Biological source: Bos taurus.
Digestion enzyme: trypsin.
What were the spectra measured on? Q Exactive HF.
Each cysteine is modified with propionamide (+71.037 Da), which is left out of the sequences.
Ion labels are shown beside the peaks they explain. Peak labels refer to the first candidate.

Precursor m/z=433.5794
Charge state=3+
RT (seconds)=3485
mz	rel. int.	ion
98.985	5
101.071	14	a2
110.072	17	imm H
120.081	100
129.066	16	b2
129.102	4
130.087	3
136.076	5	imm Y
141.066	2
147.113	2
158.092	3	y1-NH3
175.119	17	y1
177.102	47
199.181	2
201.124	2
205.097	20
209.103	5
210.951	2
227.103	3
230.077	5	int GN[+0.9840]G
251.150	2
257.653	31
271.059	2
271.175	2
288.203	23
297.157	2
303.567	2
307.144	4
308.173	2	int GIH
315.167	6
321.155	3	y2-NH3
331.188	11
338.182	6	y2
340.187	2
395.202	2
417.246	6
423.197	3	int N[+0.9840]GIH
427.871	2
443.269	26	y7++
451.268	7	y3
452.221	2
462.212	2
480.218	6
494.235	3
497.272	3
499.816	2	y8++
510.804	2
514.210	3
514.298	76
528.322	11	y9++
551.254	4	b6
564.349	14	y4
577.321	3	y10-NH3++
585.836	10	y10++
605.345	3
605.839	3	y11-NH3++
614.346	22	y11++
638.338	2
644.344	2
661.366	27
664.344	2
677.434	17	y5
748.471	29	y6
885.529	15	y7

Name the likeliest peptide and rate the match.
AGN[+0.9840]GIHAILLYR (prob. 99%)